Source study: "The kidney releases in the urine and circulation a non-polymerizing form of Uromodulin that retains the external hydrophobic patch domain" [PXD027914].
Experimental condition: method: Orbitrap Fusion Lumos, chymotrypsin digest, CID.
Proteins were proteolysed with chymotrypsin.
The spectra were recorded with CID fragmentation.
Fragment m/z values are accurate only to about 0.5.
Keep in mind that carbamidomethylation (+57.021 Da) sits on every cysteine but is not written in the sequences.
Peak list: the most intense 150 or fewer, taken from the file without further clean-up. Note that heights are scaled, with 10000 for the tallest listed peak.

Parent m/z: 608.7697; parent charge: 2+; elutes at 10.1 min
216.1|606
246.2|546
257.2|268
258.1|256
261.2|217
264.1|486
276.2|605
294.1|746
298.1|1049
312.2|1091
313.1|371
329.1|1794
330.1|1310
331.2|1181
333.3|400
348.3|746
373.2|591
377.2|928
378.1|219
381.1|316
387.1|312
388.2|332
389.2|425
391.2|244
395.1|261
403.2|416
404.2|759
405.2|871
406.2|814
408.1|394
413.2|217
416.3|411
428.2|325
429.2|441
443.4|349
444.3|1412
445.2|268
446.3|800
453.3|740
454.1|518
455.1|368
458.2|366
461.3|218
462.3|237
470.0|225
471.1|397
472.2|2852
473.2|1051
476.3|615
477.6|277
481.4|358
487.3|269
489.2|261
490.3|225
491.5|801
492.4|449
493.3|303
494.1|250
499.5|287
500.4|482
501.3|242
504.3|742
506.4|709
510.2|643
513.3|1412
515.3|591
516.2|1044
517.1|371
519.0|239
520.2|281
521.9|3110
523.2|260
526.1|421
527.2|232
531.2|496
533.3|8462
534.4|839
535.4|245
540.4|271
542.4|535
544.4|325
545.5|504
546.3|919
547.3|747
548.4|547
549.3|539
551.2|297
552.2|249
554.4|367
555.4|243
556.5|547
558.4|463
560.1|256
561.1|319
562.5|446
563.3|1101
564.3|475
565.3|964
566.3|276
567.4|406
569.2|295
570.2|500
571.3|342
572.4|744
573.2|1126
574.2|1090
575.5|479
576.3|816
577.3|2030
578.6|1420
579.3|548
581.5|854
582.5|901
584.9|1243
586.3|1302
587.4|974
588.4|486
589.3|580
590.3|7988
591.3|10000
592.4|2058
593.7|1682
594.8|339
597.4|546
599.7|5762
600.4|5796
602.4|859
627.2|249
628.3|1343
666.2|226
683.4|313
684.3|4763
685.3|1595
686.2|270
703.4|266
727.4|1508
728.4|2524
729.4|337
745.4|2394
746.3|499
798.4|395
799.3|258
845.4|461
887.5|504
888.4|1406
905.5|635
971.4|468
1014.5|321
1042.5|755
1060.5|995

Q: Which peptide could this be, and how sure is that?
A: SSHCPDMRAR, 99%

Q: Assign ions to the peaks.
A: y2 246.2 | y4 533.3 | y6 745.4 | y7 905.5 | y9^2+ 565.3 | b3 312.2 | b4 472.2 | b5 569.2 | b6 684.3 | b8 971.4 | y4-NH3 516.2 | y6-H2O 727.4 | y6-NH3 728.4 | y7-NH3 888.4 | b3-H2O 294.1 | b5-H2O 551.2 | b6-H2O 666.2 | a4 or y7-H2O^2+ 444.3 | y8^2+ or b9^2+ 521.9 | prec-H2O^2+ 599.7 | b4 isotope 473.2 | y4-NH3 isotope 517.1 | y4 isotope 534.4 | b6 isotope 685.3 | y6-NH3 isotope 729.4 | y6 isotope 746.3